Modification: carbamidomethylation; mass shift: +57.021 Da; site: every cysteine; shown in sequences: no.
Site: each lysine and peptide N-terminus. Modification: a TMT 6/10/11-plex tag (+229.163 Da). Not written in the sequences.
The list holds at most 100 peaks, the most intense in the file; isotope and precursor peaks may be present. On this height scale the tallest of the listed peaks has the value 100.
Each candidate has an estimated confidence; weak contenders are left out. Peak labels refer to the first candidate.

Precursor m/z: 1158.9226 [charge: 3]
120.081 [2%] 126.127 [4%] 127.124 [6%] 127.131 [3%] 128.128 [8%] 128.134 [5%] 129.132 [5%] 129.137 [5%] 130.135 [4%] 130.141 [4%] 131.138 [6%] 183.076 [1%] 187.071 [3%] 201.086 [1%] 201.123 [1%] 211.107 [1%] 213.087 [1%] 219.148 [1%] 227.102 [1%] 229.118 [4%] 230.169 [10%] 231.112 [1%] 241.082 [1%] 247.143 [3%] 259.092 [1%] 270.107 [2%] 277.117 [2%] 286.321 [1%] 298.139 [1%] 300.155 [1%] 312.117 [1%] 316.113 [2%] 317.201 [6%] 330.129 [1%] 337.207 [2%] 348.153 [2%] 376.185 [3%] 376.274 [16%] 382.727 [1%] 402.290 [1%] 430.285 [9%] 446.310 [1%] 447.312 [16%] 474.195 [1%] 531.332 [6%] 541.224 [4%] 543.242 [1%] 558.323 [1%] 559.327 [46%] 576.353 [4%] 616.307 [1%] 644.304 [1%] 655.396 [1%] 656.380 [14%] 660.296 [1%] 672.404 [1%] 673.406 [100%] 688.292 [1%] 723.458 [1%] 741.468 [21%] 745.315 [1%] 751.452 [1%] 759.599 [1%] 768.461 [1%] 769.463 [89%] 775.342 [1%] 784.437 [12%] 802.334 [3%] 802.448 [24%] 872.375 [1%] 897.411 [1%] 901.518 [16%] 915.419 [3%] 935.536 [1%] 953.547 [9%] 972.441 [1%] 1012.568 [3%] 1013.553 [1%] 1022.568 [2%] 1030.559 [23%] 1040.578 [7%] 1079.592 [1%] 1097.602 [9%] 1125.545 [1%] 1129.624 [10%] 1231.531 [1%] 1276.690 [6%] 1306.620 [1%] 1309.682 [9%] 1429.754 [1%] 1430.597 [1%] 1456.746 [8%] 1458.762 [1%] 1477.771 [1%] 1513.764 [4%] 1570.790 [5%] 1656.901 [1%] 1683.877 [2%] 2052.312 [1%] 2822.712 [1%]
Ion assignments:
mz,ion
376.274,y1 +K
447.312,y2 +A
576.353,y3 +E
673.406,y4 +P
337.207,y4^2
802.448,y5 +E
901.518,y6 +V
1030.559,y7 +E
1129.624,y8 +V
1276.690,y9 +F
317.201,b1 +S
430.285,b2 +L
559.327,b3 +E
656.380,b4 +P
769.463,b5 +L
953.547,b7 +PS
1040.578,b8 +S
1097.602,b9 +G
1309.682,b11 +PD
1456.746,b12 +F
1513.764,b13 +G
1570.790,b14 +G
1683.877,b15 +L
655.396,y4-18
784.437,y5-18
1458.762,y11-18
751.452,b5-18
935.536,b7-18
1022.568,b8-18
1079.592,b9-18
402.290,a2
531.332,a3
741.468,a5
183.076,internal EA-18
187.071,internal GE
201.086,internal EA
201.123,internal VE-28
211.107,internal VE-18
213.087,internal PD
219.148,internal FV-28
227.102,internal EP
229.118,internal VE
241.082,internal EE-18
247.143,internal FV
259.092,internal EE
270.107,internal GPD
277.117,internal EF
298.139,internal PEA
300.155,internal LGE
312.117,internal EEA-18
316.113,internal GEE
330.129,internal EEA
348.153,internal AEF
376.185,internal EFV
474.195,internal PDFGG
541.224,internal PSSGPD
120.081,immonium F
230.169,whole tag
126.127,tag reporter
127.124,tag reporter
127.131,tag reporter
128.128,tag reporter
128.134,tag reporter
129.132,tag reporter
129.137,tag reporter
130.135,tag reporter
130.141,tag reporter
131.138,tag reporter
Candidate: SLEPLPSSGPDFGGLGEEAEFVEVEPEAK
Match confidence: 0.99
Molecular formula: C150[13C]8H242N32[15N]2O53
Theoretical neutral mass: 3473.7496 Da
Precursor mass error: -1.0 ppm
Share of listed intensity explained: 95%
Protein match: Sorting and assembly machinery component 50 homolog (SAMM50, Q9Y512)
Location: 8-36
Observed mass: 3473.746 Da
Residues whose order the peaks leave open: P6-S7, P10-D11, G16-E20

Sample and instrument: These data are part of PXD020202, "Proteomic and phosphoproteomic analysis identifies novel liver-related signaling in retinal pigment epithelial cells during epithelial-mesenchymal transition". The sample was obtained from Homo sapiens. Experimental condition: strain: hiPSC-derived retinal pigment epithelium (from IMR-90 fibroblast iPSCs); material: cells. Cleaved with trypsin. These spectra were measured on Q Exactive. Fragment peaks have been charge-reduced to 1+ wherever their charge could be determined.